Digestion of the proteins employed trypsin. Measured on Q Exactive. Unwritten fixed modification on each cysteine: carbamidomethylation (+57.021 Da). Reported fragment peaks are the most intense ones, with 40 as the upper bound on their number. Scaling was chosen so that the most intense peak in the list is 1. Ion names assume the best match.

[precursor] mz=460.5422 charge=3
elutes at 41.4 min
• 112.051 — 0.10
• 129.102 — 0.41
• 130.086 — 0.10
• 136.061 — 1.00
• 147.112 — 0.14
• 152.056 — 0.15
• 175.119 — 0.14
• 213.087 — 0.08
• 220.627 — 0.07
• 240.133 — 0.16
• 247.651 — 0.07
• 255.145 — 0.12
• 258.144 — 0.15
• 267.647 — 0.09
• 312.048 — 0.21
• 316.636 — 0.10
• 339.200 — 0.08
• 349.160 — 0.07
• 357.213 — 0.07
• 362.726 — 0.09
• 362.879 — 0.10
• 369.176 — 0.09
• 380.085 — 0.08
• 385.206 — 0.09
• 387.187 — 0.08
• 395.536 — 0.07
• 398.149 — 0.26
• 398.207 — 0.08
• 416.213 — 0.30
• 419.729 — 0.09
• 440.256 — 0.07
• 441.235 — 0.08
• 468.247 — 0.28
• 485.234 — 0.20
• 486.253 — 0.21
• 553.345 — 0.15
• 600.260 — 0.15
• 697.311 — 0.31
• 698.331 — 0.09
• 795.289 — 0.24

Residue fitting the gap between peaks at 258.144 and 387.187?
Gap: 129.043 | Match: glutamate (E) | Residue mass: 129.043

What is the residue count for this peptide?
Its length is 12 residues.

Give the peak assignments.
129.102 y1-18, 130.086 y1-17, 147.112 y1, 213.087 int(PD), 240.133 b2-18, 258.144 b2, 339.200 int(KEV-18), 349.160 y7-98^2+, 357.213 int(KEV), 369.176 b3-18, 380.085 int(PDS[Phospho]), 387.187 b3, 398.149 y7^2+, 416.213 y4, 468.247 b4-18, 485.234 y5-98, 486.253 b4, 600.260 y6-98, 697.311 y7-98, 795.289 y7

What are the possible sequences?
#1 EKEVVPDS[Phospho]PGDK - 99%

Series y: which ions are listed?
y1, y4 and y7.

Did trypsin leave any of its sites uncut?
Cleavage did not occur after K2; the total is 1.

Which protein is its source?
Microtubule-associated protein 1A (Map1a, P34926, Rattus norvegicus), residues 591 to 602 (other genes whose proteins hold it: 2).

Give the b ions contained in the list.
b2, b3 and b4.